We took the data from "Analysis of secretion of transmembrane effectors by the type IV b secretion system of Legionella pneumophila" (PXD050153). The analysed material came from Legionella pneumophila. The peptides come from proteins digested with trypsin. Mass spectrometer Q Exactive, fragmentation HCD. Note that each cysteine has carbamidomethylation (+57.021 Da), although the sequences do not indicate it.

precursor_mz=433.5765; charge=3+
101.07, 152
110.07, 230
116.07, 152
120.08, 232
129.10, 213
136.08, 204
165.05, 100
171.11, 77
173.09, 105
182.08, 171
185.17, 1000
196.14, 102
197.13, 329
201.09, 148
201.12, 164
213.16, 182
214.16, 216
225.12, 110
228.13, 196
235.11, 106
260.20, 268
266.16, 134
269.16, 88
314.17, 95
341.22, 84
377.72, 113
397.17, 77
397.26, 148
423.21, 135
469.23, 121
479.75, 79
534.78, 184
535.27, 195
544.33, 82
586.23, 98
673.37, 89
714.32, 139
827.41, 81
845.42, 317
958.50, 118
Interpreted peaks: 260.20 y2 +KL, 397.26 y3 +H, 544.33 y4 +F, 673.37 y5 +E, 845.42 y7 +GD, 423.21 y7(2+), 958.50 y8 +L, 479.75 y8(2+), 213.16 b2 +LV, 341.22 b3 +Q, 827.41 y7-H2O, 534.78 y9-H2O(2+), 535.27 y9-NH3(2+), 185.17 a2, 171.11 internal LG, 228.13 internal VQ, 266.16 internal HK, 101.07 immonium Q, 110.07 immonium H, 120.08 immonium F
Call: LVQLGDEFHKL
Estimated probability: 99%
Mods: none | Chemical formula: C60H95N15O17 | Monoisotopic mass: 1297.7030 Da | Share of listed intensity explained: 58% | Cleavages seen: 7 of 10 | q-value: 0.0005 | Source protein: Type 4 apparatus protein DotZ (dotZ, Q5ZV91) | Location: 111-121 | Termini: one end was not made by the enzyme | Stretches of unproven order: L1-V2, G5-D6, K10-L11